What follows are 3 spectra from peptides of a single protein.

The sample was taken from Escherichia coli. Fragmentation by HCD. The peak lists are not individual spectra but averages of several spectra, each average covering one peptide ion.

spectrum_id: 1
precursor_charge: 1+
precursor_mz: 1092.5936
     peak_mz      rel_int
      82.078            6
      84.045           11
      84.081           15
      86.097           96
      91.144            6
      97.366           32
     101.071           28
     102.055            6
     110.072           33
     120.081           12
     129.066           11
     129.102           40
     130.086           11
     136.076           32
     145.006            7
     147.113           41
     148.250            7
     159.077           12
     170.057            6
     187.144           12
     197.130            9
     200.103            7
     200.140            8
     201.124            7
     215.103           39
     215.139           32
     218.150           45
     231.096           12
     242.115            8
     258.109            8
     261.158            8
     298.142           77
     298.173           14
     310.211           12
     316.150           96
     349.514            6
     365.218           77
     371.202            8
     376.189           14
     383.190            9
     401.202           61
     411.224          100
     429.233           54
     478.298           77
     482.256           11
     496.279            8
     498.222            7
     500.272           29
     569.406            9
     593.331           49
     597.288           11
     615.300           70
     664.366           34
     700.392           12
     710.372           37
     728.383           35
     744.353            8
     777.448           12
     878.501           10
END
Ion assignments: 147.113 y_1+ +K; 218.150 y_2+ +A; 365.218 y_3+ +F; 478.298 y_4+ +L; 593.331 y_5+ +D; 664.366 y_6+ +A; 777.448 y_7+ +I; 878.501 y_8+ +T; 215.103 b_2+ +DV; 316.150 b_3+ +T; 429.233 b_4+ +I; 500.272 b_5+ +A; 615.300 b_6+ +D; 728.383 b_7+ +L; 129.102 y_1-H2O+; 200.140 y_2-H2O+; 482.256 b_5-H2O+; 597.288 b_6-H2O+; 710.372 b_7-H2O+; 700.392 a_7+; 187.144 internal-TI-CO; 197.130 internal-TI-H2O; 201.124 internal-VT; 215.139 internal-TI; 261.158 internal-LF; 376.189 internal-DLF; 401.202 internal-TIAD; 84.081 K-NH3 immonium; 86.097 L/I immonium; 120.081 F immonium
ID: DVTIADLFAK (near certain)

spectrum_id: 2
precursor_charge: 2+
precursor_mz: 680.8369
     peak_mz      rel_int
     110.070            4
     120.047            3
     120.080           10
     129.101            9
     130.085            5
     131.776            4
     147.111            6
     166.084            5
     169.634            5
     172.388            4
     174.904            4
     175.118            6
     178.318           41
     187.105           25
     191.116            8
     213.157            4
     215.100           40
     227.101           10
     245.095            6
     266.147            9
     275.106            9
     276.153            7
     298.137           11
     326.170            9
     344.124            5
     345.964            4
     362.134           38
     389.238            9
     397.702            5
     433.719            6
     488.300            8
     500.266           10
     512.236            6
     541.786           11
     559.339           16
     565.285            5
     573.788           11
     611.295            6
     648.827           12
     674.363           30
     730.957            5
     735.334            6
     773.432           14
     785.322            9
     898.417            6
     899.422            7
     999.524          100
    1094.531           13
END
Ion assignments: 147.111 y_1+ +K; 276.153 y_2+ +E; 389.238 y_3+ +L; 488.300 y_4+ +V; 559.339 y_5+ +A; 674.363 y_6+ +N(+0.98); 773.432 y_7+ +V; 999.524 y_9+ +PE; 500.266 y_9++; 573.788 y_10++ +M(+15.99); 215.100 b_2+ +DV; 362.134 b_3+ +M(+15.99); 129.101 y_1-H2O+; 130.085 y_1-NH3+; 541.786 y_10-CH4SO++; 298.137 b_3-CH4SO+; 344.124 b_3-H2O+; 187.105 a_2+; 648.827 precursor-CH4SO++; 213.157 internal-VL; 227.101 internal-PE; 245.095 internal-M(+15.99)P; 326.170 internal-PEV; 512.236 internal-PEVN(+0.98)A; 611.295 internal-PEVN(+0.98)AV
ID: DVM(+15.99)PEVN(+0.98)AVLEK (near certain)

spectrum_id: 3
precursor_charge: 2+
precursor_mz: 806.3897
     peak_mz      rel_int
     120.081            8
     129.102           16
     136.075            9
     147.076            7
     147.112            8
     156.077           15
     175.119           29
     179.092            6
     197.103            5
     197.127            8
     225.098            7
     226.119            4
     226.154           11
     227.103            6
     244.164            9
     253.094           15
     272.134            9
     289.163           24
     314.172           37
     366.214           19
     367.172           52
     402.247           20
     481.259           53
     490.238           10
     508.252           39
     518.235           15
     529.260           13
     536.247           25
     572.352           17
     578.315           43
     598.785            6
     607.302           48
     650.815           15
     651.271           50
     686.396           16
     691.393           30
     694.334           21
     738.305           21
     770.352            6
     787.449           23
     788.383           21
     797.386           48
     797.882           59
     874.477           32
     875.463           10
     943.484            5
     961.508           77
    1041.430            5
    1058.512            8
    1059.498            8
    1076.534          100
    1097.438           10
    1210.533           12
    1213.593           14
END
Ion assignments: 175.119 y_1+ +R; 289.163 y_2+ +N; 402.247 y_3+ +I; 572.352 y_5+ +GL; 686.396 y_6+ +N; 787.449 y_7+ +T; 874.477 y_8+ +S; 961.508 y_9+ +S; 481.259 y_9++; 1076.534 y_10+ +D; 1213.593 y_11+ +H; 607.302 y_11++; 650.815 y_12++ +S; 694.334 y_13++ +S; 536.247 b_5+; 651.271 b_6+ +D; 738.305 b_7+ +S; 1210.533 b_12+; 272.134 y_2-NH3+; 598.785 y_11-NH3++; 518.235 b_5-H2O+; 197.127 a_2+; 508.252 a_5+; 797.386 precursor-H2O++; 797.882 precursor-NH3++; 197.103 internal-SH-CO; 225.098 internal-SH; 253.094 internal-HD
ID: E(-18.01)ISSHDSSTNGLINR (near certain)

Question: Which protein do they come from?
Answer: Glucose-6-phosphate isomerase (pgi, P0A6T1).

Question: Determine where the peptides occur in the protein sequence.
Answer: DVTIADLFAK (24-33), DVMPEVNAVLEK (115-126), EISSHDSSTNGLINR (529-543).

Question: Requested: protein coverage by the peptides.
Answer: Residue count: 37 covered of 549 total (7%).